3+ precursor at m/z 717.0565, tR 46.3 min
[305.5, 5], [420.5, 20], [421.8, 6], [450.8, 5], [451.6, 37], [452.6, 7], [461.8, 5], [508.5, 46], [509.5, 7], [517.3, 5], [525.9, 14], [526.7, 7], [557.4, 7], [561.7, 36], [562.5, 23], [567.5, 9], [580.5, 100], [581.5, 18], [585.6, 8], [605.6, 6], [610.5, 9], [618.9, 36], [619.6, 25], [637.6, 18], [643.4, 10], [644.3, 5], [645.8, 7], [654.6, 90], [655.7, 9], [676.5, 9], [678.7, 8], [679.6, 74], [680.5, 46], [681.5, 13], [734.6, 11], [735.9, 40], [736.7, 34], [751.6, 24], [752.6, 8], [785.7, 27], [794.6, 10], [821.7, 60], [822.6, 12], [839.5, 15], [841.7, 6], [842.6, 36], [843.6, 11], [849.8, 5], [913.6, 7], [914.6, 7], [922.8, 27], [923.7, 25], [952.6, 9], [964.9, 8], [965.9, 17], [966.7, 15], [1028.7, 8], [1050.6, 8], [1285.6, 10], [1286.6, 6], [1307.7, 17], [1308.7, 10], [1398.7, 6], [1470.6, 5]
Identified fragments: 451.6 is y1 +K(+304.21), 580.5 is y2 +E, 679.6 is y3 +V, 842.6 is y4 +Y, 913.6 is y5 +A, 1028.7 is y6 +D, 678.7 is y9²⁺ +QQA, 420.5 is b1 +(+304.21)-D, 567.5 is b2 +F, 794.6 is b4 +IN, 922.8 is b5 +Q, 1050.6 is b6 +Q, 525.9 is b6²⁺, 561.7 is b7²⁺ +A, 618.9 is b8²⁺ +D, 1307.7 is b9 +A, 654.6 is b9²⁺, 785.7 is b11²⁺ +YV, 605.6 is y8-H2O²⁺, 452.6 is y1 iso1, 581.5 is y2 iso1, 843.6 is y4 iso1, 1308.7 is b9 iso1
Shortlist:
* (+304.21)-DFINQQADAYVEK(+304.21) (probable, 90%)
Modified residues: an iTRAQ 8-plex tag on the N-terminus and an iTRAQ 8-plex tag on K13 | Mass error: +7.6 ppm | Protein match: Secretogranin-3 (Scg3, P47868) | Residues the ladder does not order: I3-N4

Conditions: The sample material stems from Rattus rattus. Experimental condition: material: INS-1E insulinoma cells; strain: INS-1E. Proteins were cut into peptides with trypsin. Instrument = LTQ Orbitrap Velos; fragmentation = CID. Expect fragment mass errors of up to 0.5 m/z.